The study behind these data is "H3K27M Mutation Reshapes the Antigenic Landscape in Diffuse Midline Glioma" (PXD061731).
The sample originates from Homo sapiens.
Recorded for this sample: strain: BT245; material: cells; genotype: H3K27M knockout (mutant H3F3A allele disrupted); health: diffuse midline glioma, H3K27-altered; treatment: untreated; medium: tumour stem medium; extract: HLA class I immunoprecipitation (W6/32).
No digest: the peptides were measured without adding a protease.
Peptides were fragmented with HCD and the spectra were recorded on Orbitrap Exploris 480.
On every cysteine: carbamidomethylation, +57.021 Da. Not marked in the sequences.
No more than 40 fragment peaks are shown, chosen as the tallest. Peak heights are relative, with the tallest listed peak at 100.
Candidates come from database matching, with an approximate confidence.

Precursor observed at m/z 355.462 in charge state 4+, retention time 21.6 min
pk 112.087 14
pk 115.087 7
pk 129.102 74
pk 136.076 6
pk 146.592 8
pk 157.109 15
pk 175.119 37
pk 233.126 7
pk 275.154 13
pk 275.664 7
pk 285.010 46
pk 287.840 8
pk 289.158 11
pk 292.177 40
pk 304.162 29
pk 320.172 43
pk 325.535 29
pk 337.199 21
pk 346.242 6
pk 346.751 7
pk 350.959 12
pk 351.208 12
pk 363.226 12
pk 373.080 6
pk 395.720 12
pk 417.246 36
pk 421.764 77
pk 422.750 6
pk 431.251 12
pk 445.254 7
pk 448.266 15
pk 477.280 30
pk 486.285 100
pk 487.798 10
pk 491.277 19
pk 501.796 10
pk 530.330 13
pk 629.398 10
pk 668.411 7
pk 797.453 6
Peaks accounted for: 175.119 y1 +R, 304.162 y2 +E, 417.246 y3 +L, 530.330 y4 +I, 629.398 y5 +V, 421.764 y7^2+ +GR, 486.285 y8^2+ +E, 320.172 b2 +RY, 448.266 b3 +K, 289.158 b4^2+ +E, 395.720 b6^2+ +GR, 445.254 b7^2+ +V, 501.796 b8^2+ +I, 157.109 y1-18, 477.280 y8-18^2+, 292.177 a2, 350.959 precursor-18^4+, 351.208 precursor-17^4+, 112.087 imm. R-17, 136.076 imm. Y
Suggested sequence: RYKEGRVILER - secure, 99%
PTMs: none
Molecular formula: C62H107N21O17
Monoisotopic mass: 1417.8154 Da
Matched intensity: 63%
Neutral mass: 1417.819 Da
Order not shown by the fragments: R1-Y2, G5-R6